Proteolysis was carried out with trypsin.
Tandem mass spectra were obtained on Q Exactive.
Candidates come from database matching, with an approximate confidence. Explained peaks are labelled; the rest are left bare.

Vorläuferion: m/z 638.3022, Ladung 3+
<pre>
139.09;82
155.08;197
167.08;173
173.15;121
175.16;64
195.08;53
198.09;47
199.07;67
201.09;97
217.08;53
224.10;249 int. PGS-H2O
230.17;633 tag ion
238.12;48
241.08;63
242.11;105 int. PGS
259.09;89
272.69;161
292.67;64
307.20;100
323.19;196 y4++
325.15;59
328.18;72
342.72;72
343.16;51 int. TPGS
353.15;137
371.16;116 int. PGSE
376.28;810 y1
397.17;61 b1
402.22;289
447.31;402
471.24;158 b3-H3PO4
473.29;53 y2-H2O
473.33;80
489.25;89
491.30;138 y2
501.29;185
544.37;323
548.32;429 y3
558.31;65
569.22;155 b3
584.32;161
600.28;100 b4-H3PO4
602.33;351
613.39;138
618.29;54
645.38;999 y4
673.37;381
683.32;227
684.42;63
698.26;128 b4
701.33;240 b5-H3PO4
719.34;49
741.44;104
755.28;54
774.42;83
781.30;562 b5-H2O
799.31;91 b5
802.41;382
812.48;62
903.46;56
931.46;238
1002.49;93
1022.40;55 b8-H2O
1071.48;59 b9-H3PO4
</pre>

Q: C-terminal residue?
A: Lysine [K].

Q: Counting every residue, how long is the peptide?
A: 14 amino acid residues.

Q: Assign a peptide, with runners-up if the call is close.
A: (tmt)-S(ph)GDETPGSEVPGDK(tmt)
Reliability: firm, 99%
Not ruled out: -

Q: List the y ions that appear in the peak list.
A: y1, y2, y3 and y4.

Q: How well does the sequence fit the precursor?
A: theoretical_mz=638.3029; error=-1.1 ppm.

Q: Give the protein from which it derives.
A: Heterogeneous nuclear ribonucleoprotein U-like protein 2 (HNRNPUL2, Q1KMD3), residues 161 to 174.

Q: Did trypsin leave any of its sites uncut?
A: No.